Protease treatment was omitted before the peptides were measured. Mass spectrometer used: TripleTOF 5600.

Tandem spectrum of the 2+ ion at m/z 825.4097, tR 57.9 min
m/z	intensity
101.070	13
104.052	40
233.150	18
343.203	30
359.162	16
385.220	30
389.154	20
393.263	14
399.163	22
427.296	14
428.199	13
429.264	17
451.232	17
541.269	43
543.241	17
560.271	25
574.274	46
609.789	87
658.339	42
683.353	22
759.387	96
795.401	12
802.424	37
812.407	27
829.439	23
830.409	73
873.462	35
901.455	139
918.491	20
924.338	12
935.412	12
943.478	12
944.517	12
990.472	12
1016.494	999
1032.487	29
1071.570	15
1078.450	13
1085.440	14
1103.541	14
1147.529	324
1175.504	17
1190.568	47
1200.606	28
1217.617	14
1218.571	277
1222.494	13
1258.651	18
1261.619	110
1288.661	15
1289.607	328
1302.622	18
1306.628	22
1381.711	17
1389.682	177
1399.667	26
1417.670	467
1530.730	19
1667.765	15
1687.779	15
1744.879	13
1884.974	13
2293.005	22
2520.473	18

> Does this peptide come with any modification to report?
No reportable modification.

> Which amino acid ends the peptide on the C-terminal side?
Threonine (T).

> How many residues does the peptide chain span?
Length: 15 residues.

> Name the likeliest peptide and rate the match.
DLRSWTAADMAAQIT
Confidence in the match: 99%

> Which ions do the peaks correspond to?
ion	m/z
b9	1016.494
b13	1417.670
b12	1289.607
b10	1147.529
b11	1218.571
a13	1389.682
b8	901.455
a12	1261.619
b6	759.387
b11(2+)	609.789
b7	830.409
a11	1190.568
b10(2+)	574.274
b5	658.339
immonium M	104.052
a7	802.424
a8	873.462
y3-18	343.203
b3	385.220
b7-18	812.407
b13-18	1399.667
internal-AADM	389.154
b14	1530.730
y2	233.150
b8(2+)	451.232
internal-TAAD	359.162
immonium Q	101.070